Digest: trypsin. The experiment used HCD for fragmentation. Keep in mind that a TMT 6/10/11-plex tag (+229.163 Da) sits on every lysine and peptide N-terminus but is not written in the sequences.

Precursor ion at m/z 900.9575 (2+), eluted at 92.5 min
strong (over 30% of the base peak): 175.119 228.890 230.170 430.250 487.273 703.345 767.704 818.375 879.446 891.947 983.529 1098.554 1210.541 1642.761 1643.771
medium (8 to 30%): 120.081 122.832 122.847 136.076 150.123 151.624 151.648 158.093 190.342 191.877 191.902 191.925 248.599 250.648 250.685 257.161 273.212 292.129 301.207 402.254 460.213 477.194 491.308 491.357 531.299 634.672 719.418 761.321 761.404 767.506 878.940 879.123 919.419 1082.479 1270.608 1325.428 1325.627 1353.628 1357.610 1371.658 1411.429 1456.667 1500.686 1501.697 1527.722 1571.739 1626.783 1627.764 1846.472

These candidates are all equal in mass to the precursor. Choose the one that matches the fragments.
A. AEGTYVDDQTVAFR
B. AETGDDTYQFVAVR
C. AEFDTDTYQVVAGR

Candidate B, AETGDDTYQFVAVR.

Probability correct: 0.99
Interpreted peaks: 120.081 imm(F) | 136.076 imm(Y) | 158.093 y1-NH3 | 175.119 y1 | 230.170 cleaved tag | 257.161 y2-NH3 | 273.212 a1 | 292.129 internal YQ | 301.207 b1 | 402.254 a2 | 430.250 b2 | 531.299 b3 | 703.345 b5 | 719.418 y6 | 818.375 b6 | 891.947 prec-H2O++ | 919.419 b7 | 983.529 y8 | 1082.479 b8 | 1098.554 y9 | 1210.541 b9 | 1270.608 y11 | 1357.610 b10 | 1371.658 y12 | 1456.667 b11 | 1500.686 y13 | 1501.697 y13 isotope | 1527.722 b12 | 1626.783 b13